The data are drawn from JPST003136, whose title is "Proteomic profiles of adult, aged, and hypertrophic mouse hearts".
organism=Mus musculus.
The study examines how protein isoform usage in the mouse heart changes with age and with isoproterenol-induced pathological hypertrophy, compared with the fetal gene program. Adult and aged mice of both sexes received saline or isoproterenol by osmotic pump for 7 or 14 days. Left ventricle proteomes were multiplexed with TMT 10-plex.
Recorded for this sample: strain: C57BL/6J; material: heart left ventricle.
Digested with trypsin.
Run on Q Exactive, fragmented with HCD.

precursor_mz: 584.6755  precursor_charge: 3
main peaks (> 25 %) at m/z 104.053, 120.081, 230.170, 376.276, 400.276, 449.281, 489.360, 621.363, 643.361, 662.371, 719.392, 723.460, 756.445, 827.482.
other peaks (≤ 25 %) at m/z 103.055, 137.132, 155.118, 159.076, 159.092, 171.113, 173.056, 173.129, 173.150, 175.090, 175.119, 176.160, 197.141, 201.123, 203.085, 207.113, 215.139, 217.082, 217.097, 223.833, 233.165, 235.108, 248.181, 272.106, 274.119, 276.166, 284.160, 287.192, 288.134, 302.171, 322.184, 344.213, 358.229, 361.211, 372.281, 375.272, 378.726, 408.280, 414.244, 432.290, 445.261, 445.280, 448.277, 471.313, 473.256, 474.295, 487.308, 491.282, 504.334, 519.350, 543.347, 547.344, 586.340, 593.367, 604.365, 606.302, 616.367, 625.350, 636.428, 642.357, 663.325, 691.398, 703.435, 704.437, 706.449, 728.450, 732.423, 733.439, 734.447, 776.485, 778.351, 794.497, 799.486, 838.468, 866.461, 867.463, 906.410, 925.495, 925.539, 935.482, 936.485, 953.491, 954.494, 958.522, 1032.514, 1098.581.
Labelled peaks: 376.276 y1, 489.360 y2, 636.428 y3, 723.460 y4, 794.497 y5, 925.539 y6, 287.192 b1, 344.213 b2, 473.256 b3, 586.340 b4, 643.361 b5, 756.445 b6, 827.482 b7, 958.522 b8, 776.485 y5-18, 625.350 b5-18, 1098.581 b10-18, 445.261 a3, 728.450 a6, 799.486 a7, 159.076 int(AS), 171.113 int(LG), 175.090 int(AM-28), 203.085 int(AM), 207.113 int(SF-28), 217.097 int(SF-18), 235.108 int(SF), 104.053 imm(M), 120.081 imm(F), 230.170 cleaved tag
Putative peptide: [TMT6plex]-GGELGLAMASFLK[TMT6plex], 99%
PTMs: a TMT 6/10/11-plex tag on the N-terminus and a TMT 6/10/11-plex tag on K13; Molecular formula: C74[13C]8H136N16[15N]2O21S; Precursor mass error: -0.6 ppm; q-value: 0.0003; Measured neutral mass: 1751.005 Da; Order taken from the database: none